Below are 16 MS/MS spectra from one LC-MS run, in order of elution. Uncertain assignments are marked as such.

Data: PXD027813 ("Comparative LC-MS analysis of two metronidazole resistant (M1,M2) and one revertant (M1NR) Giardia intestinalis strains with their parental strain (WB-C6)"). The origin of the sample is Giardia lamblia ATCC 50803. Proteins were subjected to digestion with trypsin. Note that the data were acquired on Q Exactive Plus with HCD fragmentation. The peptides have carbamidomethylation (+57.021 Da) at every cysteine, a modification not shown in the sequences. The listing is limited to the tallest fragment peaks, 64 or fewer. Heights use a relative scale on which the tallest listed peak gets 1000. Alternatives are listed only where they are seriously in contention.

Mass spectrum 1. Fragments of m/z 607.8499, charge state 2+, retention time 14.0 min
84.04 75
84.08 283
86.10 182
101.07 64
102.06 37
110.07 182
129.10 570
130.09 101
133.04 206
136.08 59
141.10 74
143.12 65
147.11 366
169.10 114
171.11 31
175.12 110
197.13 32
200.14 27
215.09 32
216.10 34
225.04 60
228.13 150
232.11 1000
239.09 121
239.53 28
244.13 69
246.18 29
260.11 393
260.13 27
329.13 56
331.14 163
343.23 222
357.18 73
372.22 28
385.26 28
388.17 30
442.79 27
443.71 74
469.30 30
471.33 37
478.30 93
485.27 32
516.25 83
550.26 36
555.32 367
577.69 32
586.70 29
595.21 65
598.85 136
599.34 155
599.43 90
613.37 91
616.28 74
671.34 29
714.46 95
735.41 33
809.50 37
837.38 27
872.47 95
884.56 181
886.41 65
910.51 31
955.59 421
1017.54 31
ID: CVAGLDKKPVK
Reliability: 0.99
Mods: only the fixed ones
What each peak is: y1 = 147.11 | y2 = 246.18 | y3 = 343.23 | y4 = 471.33 | y5 = 599.43 | y6 = 714.46 | y8 = 884.56 | y8(2+) = 442.79 | y9 = 955.59 | y9(2+) = 478.30 | b2 = 260.11 | b3 = 331.14 | b4 = 388.17 | b6 = 616.28 | b8 = 872.47 | b9(2+) = 485.27 | y1-H2O = 129.10 | y1-NH3 = 130.09 | y9-H2O(2+) = 469.30 | a1 = 133.04 | a2 = 232.11 | p-H2O(2+) = 598.85 | p-NH3(2+) = 599.34 | internal VA-CO = 143.12 | internal VA = 171.11 | internal PV = 197.13 | internal VAG = 228.13 | internal DK = 244.13 | internal AGLD = 357.18 | internal DKK = 372.22 | K-NH3 immonium = 84.08 | L/I immonium = 86.10

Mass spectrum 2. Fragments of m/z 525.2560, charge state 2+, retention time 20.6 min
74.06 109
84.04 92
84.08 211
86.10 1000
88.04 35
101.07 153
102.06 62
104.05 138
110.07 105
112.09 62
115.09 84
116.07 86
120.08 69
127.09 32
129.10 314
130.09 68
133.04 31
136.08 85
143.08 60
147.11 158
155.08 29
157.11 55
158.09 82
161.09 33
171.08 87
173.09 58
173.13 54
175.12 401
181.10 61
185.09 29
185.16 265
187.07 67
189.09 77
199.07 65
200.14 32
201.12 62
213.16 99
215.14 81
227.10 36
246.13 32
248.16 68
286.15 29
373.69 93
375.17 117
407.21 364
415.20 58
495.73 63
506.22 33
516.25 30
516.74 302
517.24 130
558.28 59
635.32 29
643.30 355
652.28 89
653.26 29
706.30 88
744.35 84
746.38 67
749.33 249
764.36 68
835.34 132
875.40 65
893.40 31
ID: REELDTMR
Reliability: 0.99
Mods: none
What each peak is: y1 = 175.12 | y3 = 407.21 | y5 = 635.32 | y6 = 764.36 | y7 = 893.40 | b2 = 286.15 | b3 = 415.20 | b5 = 643.30 | b6 = 744.35 | b7 = 875.40 | y1-H2O = 157.11 | y1-NH3 = 158.09 | p-H2O(2+) = 516.25 | p-NH3(2+) = 516.74 | T immonium = 74.06 | E-H2O immonium = 84.04 | L/I immonium = 86.10 | D immonium = 88.04 | E immonium = 102.06 | M immonium = 104.05 | R-NH3 immonium = 112.09

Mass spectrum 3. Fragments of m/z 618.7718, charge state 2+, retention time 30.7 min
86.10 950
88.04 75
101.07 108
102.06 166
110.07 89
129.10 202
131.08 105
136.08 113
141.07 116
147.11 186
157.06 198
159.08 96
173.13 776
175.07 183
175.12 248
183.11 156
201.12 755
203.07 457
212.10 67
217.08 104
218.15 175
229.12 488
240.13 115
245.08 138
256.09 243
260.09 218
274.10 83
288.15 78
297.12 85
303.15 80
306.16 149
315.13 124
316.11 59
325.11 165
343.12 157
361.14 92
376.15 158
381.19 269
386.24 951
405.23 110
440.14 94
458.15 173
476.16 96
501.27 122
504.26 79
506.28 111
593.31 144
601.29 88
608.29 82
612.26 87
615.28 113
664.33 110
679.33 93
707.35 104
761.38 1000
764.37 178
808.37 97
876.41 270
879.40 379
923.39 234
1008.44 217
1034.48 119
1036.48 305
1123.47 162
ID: SDGTDPYDPAAK
Reliability: 0.99
Mods: none
What each peak is: y1 = 147.11 | y2 = 218.15 | y4 = 386.24 | y5 = 501.27 | y6 = 664.33 | y7 = 761.38 | y7(2+) = 381.19 | y8 = 876.41 | y10 = 1034.48 | b2 = 203.07 | b3 = 260.09 | b4 = 361.14 | b5 = 476.16 | y1-H2O = 129.10 | y2-NH3 = 201.12 | b4-H2O = 343.12 | b5-H2O = 458.15 | a2 = 175.07 | internal GT-CO = 131.08 | internal GT-H2O = 141.07 | internal GT = 159.08 | internal TD = 217.08 | internal PAA = 240.13 | internal DGT-H2O = 256.09 | internal DGT = 274.10 | internal DPY = 376.15 | internal PYDPAA = 615.28 | D immonium = 88.04 | Y immonium = 136.08
Probable second peptide in the scan: TVIDEASSTDAK (2+), giving y6 = 608.29 | y7 = 679.33 | y8 = 808.37 | y9 = 923.39 | y10 = 1036.48

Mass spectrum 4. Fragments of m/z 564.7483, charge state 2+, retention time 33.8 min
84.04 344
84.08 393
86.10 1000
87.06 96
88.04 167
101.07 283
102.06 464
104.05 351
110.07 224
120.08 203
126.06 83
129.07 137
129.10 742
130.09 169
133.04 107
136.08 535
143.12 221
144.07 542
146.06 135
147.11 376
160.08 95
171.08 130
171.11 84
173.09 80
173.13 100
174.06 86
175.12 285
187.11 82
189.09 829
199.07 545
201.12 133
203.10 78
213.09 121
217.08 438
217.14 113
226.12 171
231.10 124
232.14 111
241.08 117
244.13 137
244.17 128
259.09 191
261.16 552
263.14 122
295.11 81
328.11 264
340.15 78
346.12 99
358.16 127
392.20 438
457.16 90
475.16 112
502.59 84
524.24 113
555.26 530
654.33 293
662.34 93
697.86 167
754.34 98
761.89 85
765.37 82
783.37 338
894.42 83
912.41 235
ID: DTEEVYMNK
Reliability: 0.99
Mods: none
What each peak is: y1 = 147.11 | y2 = 261.16 | y3 = 392.20 | y4 = 555.26 | y5 = 654.33 | y6 = 783.37 | y7 = 912.41 | b2 = 217.08 | b3 = 346.12 | b4 = 475.16 | y1-H2O = 129.10 | y1-NH3 = 130.09 | y2-NH3 = 244.13 | b2-H2O = 199.07 | b3-H2O = 328.11 | b4-H2O = 457.16 | a1 = 88.04 | a2 = 189.09 | internal TE-CO = 203.10 | internal TE-H2O = 213.09 | internal TE = 231.10 | internal EE-H2O = 241.08 | internal EE = 259.09 | internal VY = 263.14 | internal YM = 295.11 | internal EEV-H2O = 340.15 | internal EEV = 358.16 | E-H2O immonium = 84.04 | K-NH3 immonium = 84.08 | N immonium = 87.06 | E immonium = 102.06 | M immonium = 104.05 | Y immonium = 136.08

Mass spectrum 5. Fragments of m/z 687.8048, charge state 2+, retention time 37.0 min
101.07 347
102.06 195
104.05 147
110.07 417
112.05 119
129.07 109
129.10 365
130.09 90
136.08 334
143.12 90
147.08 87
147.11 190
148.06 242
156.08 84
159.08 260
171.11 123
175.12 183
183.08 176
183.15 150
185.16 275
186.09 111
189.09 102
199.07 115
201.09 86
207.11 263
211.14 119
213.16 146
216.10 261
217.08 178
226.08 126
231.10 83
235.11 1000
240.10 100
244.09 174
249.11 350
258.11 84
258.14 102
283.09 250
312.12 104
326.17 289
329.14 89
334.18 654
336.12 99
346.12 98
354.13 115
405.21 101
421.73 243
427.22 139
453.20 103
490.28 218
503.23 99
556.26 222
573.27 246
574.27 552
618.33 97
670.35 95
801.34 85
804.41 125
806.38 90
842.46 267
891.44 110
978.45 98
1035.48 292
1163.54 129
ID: EAEQSAGQPLDTE
Reliability: 0.90
Mods: none
What each peak is: y1 = 148.06 | y2 = 249.11 | y5 = 574.27 | b2 = 201.09 | b8 = 801.34 | y2-H2O = 231.10 | y3-H2O = 346.12 | y5-H2O = 556.26 | b2-H2O = 183.08 | b3-H2O = 312.12 | a1 = 102.06 | Q immonium = 101.07

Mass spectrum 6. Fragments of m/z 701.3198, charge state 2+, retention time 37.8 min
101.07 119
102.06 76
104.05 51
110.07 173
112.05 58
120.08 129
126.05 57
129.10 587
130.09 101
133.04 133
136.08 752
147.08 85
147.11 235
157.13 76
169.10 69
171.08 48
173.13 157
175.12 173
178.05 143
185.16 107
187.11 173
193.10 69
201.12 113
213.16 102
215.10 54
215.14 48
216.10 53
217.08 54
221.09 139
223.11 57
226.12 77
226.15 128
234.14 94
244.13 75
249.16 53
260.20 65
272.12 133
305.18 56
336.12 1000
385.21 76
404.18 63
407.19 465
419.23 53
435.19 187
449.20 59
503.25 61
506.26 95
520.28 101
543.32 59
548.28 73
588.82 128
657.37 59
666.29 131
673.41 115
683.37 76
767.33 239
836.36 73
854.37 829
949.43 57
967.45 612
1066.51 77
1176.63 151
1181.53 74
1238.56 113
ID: YGDVLSTCSNASK
Reliability: 0.99
Mods: only the fixed ones
What each peak is: y1 = 147.11 | y2 = 234.14 | y3 = 305.18 | y4 = 419.23 | y5 = 506.26 | y6 = 666.29 | y7 = 767.33 | y8 = 854.37 | y9 = 967.45 | y10 = 1066.51 | y12 = 1238.56 | b2 = 221.09 | b3 = 336.12 | b4 = 435.19 | b5 = 548.28 | y1-H2O = 129.10 | y1-NH3 = 130.09 | y8-H2O = 836.36 | y9-H2O = 949.43 | a2 = 193.10 | a4 = 407.19 | a5 = 520.28 | internal LS-CO = 173.13 | internal VL-CO = 185.16 | internal DV-CO = 187.11 | internal LS = 201.12 | internal VL = 213.16 | internal DV = 215.10 | internal GDV = 272.12 | internal GDVL = 385.21 | C(cam) immonium = 133.04 | Y immonium = 136.08

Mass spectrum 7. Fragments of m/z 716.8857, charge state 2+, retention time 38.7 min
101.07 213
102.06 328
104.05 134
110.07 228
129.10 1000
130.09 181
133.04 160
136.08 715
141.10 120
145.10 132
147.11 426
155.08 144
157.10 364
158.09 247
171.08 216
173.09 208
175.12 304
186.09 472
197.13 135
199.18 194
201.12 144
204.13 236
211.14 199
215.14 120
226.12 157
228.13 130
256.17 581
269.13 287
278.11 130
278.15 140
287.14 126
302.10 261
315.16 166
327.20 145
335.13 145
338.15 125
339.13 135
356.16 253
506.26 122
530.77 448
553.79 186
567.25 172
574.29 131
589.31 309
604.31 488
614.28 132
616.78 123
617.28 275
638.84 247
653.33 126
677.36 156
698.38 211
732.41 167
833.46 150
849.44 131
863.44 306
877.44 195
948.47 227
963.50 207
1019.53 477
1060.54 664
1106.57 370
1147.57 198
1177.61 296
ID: GVVASGVMKPSAAMK
Reliability: 0.99
Mods: none
What each peak is: y1 = 147.11 | y2 = 278.15 | y6 = 604.31 | y7 = 732.41 | y8 = 863.44 | y10 = 1019.53 | y11 = 1106.57 | y11(2+) = 553.79 | y12 = 1177.61 | y12(2+) = 589.31 | y13(2+) = 638.84 | b2 = 157.10 | b3 = 256.17 | b4 = 327.20 | y1-NH3 = 130.09 | a2 = 129.10 | internal VASG = 315.16 | M immonium = 104.05
Probable second peptide in the scan: NATSPGGPVFSNASK (2+), giving b2 = 186.09 | b3 = 287.14 | y5 = 506.26 | y6 = 653.33 | y8 = 849.44 | y11 = 1060.54

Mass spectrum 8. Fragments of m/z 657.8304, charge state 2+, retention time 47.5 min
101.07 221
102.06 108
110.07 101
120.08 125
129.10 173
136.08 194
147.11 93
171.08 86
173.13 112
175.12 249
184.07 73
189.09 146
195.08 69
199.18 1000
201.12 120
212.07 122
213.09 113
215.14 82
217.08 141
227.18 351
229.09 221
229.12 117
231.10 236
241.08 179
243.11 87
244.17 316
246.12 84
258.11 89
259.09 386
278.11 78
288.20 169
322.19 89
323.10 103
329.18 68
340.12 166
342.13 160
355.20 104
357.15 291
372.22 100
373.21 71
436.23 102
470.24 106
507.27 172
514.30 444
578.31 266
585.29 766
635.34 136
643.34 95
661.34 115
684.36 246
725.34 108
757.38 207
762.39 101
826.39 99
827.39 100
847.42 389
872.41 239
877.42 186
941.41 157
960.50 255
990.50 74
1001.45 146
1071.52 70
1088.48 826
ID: LLSEDNEPEIR
Reliability: 0.99
Mods: none
What each peak is: y1 = 175.12 | y2 = 288.20 | y4 = 514.30 | y5 = 643.34 | y6 = 757.38 | y7 = 872.41 | y8 = 1001.45 | y9 = 1088.48 | b2 = 227.18 | a2 = 199.18 | E immonium = 102.06
Probable second peptide in the scan: NNQLYVPDEPK (2+), giving y1 = 147.11 | b2 = 229.09 | y2 = 244.17 | b3 = 357.15 | y3 = 373.21 | y5 = 585.29 | y6 = 684.36 | y7 = 847.42 | y8 = 960.50

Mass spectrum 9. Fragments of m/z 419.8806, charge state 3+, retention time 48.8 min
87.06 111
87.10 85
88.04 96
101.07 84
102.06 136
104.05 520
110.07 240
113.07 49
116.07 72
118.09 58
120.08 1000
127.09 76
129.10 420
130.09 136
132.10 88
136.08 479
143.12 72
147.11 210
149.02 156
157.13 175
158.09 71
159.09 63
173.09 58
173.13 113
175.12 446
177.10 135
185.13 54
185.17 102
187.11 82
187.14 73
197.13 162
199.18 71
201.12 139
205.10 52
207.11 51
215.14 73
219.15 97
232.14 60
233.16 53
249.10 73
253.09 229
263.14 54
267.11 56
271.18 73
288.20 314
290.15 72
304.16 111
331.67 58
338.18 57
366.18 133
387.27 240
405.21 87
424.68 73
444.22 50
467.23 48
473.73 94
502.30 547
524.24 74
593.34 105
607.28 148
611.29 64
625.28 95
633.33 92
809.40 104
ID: DHLTGTMDVIR
Reliability: 0.99
Mods: none
What each peak is: y1 = 175.12 | y2 = 288.20 | y3 = 387.27 | y4 = 502.30 | y5 = 633.33 | b2 = 253.09 | b3 = 366.18 | b4 = 467.23 | b5 = 524.24 | y1-NH3 = 158.09 | y2-NH3 = 271.18 | b6-H2O = 607.28 | a1 = 88.04 | a3 = 338.18 | M immonium = 104.05 | H immonium = 110.07

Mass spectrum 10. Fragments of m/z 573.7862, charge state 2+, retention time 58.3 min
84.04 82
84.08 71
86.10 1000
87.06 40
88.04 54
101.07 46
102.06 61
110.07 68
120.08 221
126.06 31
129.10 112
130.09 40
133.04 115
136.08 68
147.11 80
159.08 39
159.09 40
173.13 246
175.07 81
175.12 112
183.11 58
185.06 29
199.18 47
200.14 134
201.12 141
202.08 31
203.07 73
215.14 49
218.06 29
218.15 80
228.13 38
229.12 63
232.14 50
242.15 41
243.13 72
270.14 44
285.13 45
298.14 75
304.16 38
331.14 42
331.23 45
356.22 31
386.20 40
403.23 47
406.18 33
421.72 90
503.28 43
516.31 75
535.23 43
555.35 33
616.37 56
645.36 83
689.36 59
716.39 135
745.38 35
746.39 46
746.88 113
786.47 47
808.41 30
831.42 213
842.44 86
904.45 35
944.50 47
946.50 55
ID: DSLDAELVER
Reliability: 0.99
Mods: none
What each peak is: y1 = 175.12 | y2 = 304.16 | y3 = 403.23 | y4 = 516.31 | y5 = 645.36 | y6 = 716.39 | y7 = 831.42 | y8 = 944.50 | b2 = 203.07 | y3-NH3 = 386.20 | b2-H2O = 185.06 | b3-H2O = 298.14 | a1 = 88.04 | a2 = 175.07 | E-H2O immonium = 84.04 | L/I immonium = 86.10 | E immonium = 102.06

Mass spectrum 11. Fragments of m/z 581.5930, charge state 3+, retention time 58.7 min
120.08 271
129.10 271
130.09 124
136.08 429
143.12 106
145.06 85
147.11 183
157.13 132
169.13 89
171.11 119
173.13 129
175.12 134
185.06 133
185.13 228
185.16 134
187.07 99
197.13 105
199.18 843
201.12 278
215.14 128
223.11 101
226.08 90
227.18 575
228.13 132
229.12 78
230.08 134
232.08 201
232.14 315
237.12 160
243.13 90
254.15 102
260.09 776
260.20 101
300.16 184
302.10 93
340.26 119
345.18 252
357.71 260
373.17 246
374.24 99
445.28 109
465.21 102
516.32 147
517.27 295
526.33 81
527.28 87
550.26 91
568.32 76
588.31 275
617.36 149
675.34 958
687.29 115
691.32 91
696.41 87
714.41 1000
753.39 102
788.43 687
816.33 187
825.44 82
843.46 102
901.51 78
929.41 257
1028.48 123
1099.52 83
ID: DNDGELAVLENECHK
Reliability: 0.90
Mods: only the fixed ones
What each peak is: y1 = 147.11 | y5 = 687.29 | y6 = 816.33 | y7 = 929.41 | y7(2+) = 465.21 | y8 = 1028.48 | y9 = 1099.52 | y9(2+) = 550.26 | b2 = 230.08 | y1-H2O = 129.10 | y1-NH3 = 130.09 | y12-NH3(2+) = 691.32

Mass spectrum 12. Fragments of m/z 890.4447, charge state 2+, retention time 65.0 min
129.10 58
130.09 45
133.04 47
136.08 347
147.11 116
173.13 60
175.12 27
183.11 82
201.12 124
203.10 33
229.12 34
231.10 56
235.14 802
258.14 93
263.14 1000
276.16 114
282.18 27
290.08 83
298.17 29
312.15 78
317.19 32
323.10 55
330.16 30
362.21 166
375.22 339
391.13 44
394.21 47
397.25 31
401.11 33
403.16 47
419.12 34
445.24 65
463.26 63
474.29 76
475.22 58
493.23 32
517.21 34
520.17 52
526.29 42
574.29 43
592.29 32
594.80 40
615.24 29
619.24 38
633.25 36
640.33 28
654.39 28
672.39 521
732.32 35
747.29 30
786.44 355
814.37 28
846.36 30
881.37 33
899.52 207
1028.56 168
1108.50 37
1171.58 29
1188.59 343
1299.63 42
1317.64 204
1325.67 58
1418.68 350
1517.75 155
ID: YVVTECEINPTVVEK
Reliability: 0.99
Mods: only the fixed ones
What each peak is: y1 = 147.11 | y2 = 276.16 | y3 = 375.22 | y4 = 474.29 | y6 = 672.39 | y7 = 786.44 | y8 = 899.52 | y9 = 1028.56 | y10 = 1188.59 | y10(2+) = 594.80 | y11 = 1317.64 | y12 = 1418.68 | y13 = 1517.75 | b2 = 263.14 | b3 = 362.21 | b4 = 463.26 | b5 = 592.29 | b7 = 881.37 | b9 = 1108.50 | y1-H2O = 129.10 | y1-NH3 = 130.09 | y2-H2O = 258.14 | y6-H2O = 654.39 | y11-H2O = 1299.63 | b4-H2O = 445.24 | b5-H2O = 574.29 | a2 = 235.14 | internal VT-CO = 173.13 | internal VT-H2O = 183.11 | internal VT = 201.12 | internal TE-CO = 203.10 | internal VE = 229.12 | internal TE = 231.10 | internal EC = 290.08 | internal PTV = 298.17 | internal VTE-H2O = 312.15 | internal VTE = 330.16 | internal TEC = 391.13 | internal PTVV = 397.25 | internal ECE-H2O = 401.11 | internal CEI = 403.16 | internal ECE = 419.12 | internal CEIN = 517.21 | internal TECE = 520.17 | internal PTVVE = 526.29 | C(cam) immonium = 133.04 | Y immonium = 136.08

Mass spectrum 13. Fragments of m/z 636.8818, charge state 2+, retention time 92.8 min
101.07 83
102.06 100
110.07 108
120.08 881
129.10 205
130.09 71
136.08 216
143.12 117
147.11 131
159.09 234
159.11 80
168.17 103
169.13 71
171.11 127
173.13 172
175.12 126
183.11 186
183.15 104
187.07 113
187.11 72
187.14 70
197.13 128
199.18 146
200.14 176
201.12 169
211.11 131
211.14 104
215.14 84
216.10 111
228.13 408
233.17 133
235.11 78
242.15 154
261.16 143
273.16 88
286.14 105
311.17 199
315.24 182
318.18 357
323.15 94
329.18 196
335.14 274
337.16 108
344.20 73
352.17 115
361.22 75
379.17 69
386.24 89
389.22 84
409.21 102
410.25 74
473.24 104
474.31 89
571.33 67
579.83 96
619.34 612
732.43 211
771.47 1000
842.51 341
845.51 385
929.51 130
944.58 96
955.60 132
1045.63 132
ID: LNTVILPLFDK
Reliability: 0.99
Mods: none
What each peak is: y1 = 147.11 | y3 = 409.21 | y5 = 619.34 | y6 = 732.43 | y7 = 845.51 | y8 = 944.58 | y9 = 1045.63 | b2 = 228.13 | b3 = 329.18 | y1-H2O = 129.10 | y1-NH3 = 130.09 | y10-H2O(2+) = 571.33 | b2-NH3 = 211.11 | b3-H2O = 311.17 | a2 = 200.14 | internal PLFD = 473.24 | F immonium = 120.08

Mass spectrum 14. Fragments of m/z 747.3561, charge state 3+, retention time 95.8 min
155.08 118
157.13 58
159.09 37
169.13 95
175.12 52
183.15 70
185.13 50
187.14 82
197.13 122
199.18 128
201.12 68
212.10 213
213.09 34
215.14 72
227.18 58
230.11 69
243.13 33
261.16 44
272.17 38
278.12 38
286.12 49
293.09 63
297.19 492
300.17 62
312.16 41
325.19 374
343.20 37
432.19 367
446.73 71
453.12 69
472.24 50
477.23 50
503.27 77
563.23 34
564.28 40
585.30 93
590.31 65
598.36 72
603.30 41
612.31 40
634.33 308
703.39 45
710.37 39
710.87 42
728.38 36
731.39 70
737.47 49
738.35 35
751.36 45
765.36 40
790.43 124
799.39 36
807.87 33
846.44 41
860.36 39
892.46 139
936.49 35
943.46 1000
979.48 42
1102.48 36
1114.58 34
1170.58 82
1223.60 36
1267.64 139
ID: SQQDPENLLLELCDPSPER
Reliability: 0.55
What each peak is: y1 = 175.12 | y5 = 585.30 | y7 = 860.36 | y9 = 1102.48 | b11 = 1267.64

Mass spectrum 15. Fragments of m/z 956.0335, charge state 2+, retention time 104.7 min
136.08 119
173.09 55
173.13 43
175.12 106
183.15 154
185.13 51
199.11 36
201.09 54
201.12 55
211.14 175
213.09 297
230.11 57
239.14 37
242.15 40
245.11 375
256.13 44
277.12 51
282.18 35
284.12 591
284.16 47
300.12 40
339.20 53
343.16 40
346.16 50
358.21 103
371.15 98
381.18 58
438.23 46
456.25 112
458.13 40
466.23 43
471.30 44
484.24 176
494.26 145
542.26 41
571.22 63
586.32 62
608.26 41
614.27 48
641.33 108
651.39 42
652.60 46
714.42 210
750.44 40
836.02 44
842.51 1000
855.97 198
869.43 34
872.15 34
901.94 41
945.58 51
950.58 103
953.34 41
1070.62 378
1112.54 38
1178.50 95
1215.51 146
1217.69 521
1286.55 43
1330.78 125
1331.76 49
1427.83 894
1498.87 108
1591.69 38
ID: LSPDAPIFIDPSSVAILR
Reliability: 0.90
Mods: none
What each peak is: y1 = 175.12 | y8 = 842.51 | y10 = 1070.62 | y11 = 1217.69 | y12 = 1330.78 | y13 = 1427.83 | y13(2+) = 714.42 | y14 = 1498.87 | y16(2+) = 855.97 | b2 = 201.12 | b5 = 484.24 | b5-H2O = 466.23 | a2 = 173.13 | a5 = 456.25 | internal PI-CO = 183.15 | internal AI = 185.13 | internal PI = 211.14 | internal PD = 213.09 | internal API = 282.18 | internal PDA = 284.12 | internal SPD = 300.12 | internal PIF = 358.21 | internal SPDA = 371.15 | internal PDAP = 381.18 | internal PIFI = 471.30 | internal PDAPI = 494.26 | internal PIFID = 586.32 | internal PDAPIF = 641.33

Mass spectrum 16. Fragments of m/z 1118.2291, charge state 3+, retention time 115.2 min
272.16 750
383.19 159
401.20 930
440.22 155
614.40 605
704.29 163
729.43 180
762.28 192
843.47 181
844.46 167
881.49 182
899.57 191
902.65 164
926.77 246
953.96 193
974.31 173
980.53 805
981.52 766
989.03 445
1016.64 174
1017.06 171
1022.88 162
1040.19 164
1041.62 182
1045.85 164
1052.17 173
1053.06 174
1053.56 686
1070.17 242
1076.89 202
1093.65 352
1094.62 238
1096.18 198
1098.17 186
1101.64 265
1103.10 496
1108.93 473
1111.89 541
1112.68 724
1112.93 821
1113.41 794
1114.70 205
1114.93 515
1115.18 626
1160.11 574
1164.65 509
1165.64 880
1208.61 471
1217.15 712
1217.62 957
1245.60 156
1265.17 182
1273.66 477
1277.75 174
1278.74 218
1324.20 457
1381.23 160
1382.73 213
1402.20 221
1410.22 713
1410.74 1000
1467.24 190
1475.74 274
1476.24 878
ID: SLAEM[+15.9949]GDTLTNVETNLQNQIAIHNDAIAALR
Reliability: 0.90
Mods: oxidation on M5
What each peak is: y6 = 614.40 | y7 = 729.43 | y8 = 843.47 | y9 = 980.53 | y11 = 1164.65 | y12 = 1277.75 | y19(2+) = 1053.06 | b3 = 272.16 | b4 = 401.20 | b4-H2O = 383.19 | y12+i = 1278.74